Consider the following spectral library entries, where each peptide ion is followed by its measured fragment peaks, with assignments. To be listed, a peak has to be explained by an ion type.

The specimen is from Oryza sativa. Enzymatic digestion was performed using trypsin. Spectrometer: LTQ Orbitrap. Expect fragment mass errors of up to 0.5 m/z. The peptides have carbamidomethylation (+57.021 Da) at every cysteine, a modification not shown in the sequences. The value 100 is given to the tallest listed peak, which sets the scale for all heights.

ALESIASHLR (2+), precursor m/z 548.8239
1. 175.06 3 "y1"
2. 288.34 8 "y2"
3. 392.32 9 "y7++"
4. 425.28 19 "y3"
5. 447.95 35 "y8-H2O++"
6. 456.87 43 "y8++"
7. 512.29 46 "y4"
8. 540.05 33 "precursor-H2O++"
9. 567.28 3 "b6-H2O"
10. 583.42 100 "y5"
11. 584.48 20 "y5 M+1"
12. 672.38 3 "b7"
13. 696.41 16 "y6"
14. 783.45 37 "y7"
15. 784.48 12 "y7 M+1"
16. 895.49 19 "y8-NH3"
17. 896.47 8 "y8-NH3 M+1"
18. 912.42 35 "y8"
19. 913.45 9 "y8 M+1"
20. 922.37 10 "b9"
ID confidence: 99%

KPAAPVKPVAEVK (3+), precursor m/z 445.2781
1. 129.06 10 "y1-H2O"
2. 147.19 3 "y1"
3. 226.26 2 "b2"
4. 246.23 40 "y2"
5. 279.19 2 "b3-H2O"
6. 321.71 39 "y6++"
7. 368.28 11 "b4"
8. 385.89 5 "y7++"
9. 483.94 5 "y9++"
10. 519.35 4 "y10++"
11. 544.81 58 "b11++"
12. 554.79 11 "y11++"
13. 564.39 34 "b6"
14. 565.47 3 "b6 M+1"
15. 603.36 100 "y12++"
16. 624.42 2 "y6-H2O"
17. 642.39 44 "y6"
18. 643.29 5 "y6 M+1"
19. 674.55 3 "b7-H2O"
20. 675.43 11 "b7-NH3"
21. 676.46 2 "b7-NH3 M+1"
22. 692.42 15 "b7"
ID confidence: 99%

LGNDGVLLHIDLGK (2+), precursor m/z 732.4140
1. 317.26 26 "y3"
2. 400.20 19 "b4"
3. 432.26 28 "y4"
4. 532.82 11 "y10++"
5. 538.23 9 "b6-H2O"
6. 539.23 29 "b6-NH3"
7. 545.38 23 "y5"
8. 652.36 24 "b7-NH3"
9. 653.39 6 "b7-NH3 M+1"
10. 676.17 24 "y13++"
11. 682.36 84 "y6"
12. 683.40 16 "y6 M+1"
13. 723.40 7 "precursor-H2O++"
14. 765.34 23 "b8-NH3"
15. 766.27 9 "b8-NH3 M+1"
16. 795.45 66 "y7"
17. 796.48 18 "y7 M+1"
18. 908.50 100 "y8"
19. 909.53 32 "y8 M+1"
20. 919.42 25 "b9"
21. 920.54 11 "b9 M+1"
22. 1007.49 11 "y9"
23. 1008.46 6 "y9 M+1"
24. 1032.52 30 "b10"
25. 1033.54 16 "b10 M+1"
26. 1064.57 52 "y10"
27. 1065.62 24 "y10 M+1"
28. 1129.57 8 "b11-H2O"
29. 1147.47 57 "b11"
30. 1148.56 24 "b11 M+1"
31. 1179.57 7 "y11"
32. 1260.53 24 "b12"
33. 1261.52 13 "b12 M+1"
34. 1317.72 7 "b13"
35. 1318.69 6 "b13 M+1"
ID confidence: 99%

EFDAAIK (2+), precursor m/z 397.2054
1. 130.21 2 "y1-NH3"
2. 147.20 15 "y1"
3. 260.13 33 "y2"
4. 331.27 27 "y3"
5. 374.24 6 "b3-H2O"
6. 388.20 100 "precursor-H2O++"
7. 402.28 2 "y4"
8. 517.41 7 "y5"
ID confidence: 99%